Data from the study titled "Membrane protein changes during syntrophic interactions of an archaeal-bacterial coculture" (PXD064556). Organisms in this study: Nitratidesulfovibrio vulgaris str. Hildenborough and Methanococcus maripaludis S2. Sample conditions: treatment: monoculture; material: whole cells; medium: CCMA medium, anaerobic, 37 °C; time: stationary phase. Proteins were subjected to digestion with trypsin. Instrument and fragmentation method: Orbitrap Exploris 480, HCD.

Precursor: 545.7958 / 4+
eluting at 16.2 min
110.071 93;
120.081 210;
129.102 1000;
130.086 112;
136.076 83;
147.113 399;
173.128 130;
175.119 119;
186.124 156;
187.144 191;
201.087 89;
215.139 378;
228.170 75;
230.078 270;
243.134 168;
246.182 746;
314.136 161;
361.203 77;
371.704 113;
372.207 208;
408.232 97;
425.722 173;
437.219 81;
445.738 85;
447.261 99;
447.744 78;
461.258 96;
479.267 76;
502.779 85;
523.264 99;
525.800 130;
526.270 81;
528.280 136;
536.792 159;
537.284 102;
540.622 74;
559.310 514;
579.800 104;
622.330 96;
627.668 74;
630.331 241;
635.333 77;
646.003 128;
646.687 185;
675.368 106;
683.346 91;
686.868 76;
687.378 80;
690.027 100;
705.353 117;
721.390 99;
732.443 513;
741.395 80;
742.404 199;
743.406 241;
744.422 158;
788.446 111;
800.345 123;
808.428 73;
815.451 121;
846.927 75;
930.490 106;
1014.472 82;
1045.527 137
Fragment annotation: y1 +K 147.113, y2 +V 246.182, y3 +D 361.203, y5 +PT 559.310, y7 +GK 744.422, y8 +A 815.451, y8^2+ 408.232, y9 +D 930.490, y10 +D 1045.527, y10^2+ 523.264, y11^2+ +L 579.800, y12^2+ +T 630.331, y13^2+ +I 686.868, y18^3+ 627.668, y19^3+ +G 646.687, b2 +LE 243.134, b4 +GH 437.219, b6 +GK 622.330, b7 +V 721.390, b8 +S 808.428, b9^2+ +I 461.258, b13^2+ 683.346, y1-H2O 129.102, y1-NH3 130.086, y2-H2O 228.170, b10-H2O^2+ 502.779, a2 215.139, internal GK 186.124, internal PTD 314.136, immonium H 110.071
Top candidate: LEGHGKVSITLDDAGKPTDVK - 99%
Precursor mass error: +2.6 ppm | Bond coverage: 16 of 20 | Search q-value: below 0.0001 | From protein: F420-non-reducing hydrogenase subunit alpha (vhuA, Q6LWL5) | Residues: 12-32 | Species: Methanococcus maripaludis | Precursor neutral mass: 2179.154 Da